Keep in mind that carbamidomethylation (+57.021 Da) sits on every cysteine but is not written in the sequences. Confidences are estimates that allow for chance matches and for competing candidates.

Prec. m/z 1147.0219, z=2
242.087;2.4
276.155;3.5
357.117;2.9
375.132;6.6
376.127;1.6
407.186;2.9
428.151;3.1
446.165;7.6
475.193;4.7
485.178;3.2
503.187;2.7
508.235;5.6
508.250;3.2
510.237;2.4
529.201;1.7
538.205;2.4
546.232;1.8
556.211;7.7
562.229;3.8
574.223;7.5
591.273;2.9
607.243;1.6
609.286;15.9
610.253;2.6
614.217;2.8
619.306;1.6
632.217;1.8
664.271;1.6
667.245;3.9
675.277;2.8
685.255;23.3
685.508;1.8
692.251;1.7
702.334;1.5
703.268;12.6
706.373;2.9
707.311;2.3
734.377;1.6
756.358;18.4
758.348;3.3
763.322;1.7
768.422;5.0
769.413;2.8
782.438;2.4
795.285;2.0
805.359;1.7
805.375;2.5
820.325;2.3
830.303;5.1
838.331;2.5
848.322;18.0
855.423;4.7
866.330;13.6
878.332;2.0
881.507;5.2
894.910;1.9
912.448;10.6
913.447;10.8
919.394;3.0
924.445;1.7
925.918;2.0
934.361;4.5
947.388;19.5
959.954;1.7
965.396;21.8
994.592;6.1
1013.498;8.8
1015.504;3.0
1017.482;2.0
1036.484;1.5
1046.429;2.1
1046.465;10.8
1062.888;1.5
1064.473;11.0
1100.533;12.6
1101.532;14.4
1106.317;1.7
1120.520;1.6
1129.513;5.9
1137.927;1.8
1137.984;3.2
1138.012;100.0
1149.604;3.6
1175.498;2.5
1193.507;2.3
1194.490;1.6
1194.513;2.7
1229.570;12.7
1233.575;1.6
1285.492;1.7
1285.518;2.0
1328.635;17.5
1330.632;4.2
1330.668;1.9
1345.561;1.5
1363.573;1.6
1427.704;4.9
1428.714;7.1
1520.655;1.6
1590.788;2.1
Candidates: {"RNEEYCLLDSSEIHWWR": "probable"}
Mods: only the fixed ones | Calculated mass: 2292.0382 Da | Precursor mass error: -3.9 ppm | Intensity explained: 35% | Bond coverage: 4 of 16 | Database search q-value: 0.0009 | Taxon: Homo sapiens | Residues the ladder does not order: R1-L7, L8-D9, S11-I13, H14-R17
Interpreted peaks:
| m/z | ion |
|---|---|
| 1013.498 | y7 |
| 1100.533 | y8 |
| 1328.635 | y10 |
| 965.396 | b7 |
| 1193.507 | b9 |
| 805.359 | b13++ |
| 675.277 | b5-NH3 |
| 947.388 | b7-H2O |
| 1175.498 | b9-H2O |
| 1138.012 | prec-H2O++ |
| 1101.532 | y8 isotope |
| 1194.513 | b9 isotope |

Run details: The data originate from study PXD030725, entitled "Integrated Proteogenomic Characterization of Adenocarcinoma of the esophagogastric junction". Species sampled: Homo sapiens. Sample conditions: material: esophagogastric junction tissue. The protein sample was treated with trypsin for digestion. Spectrometer: autoflex.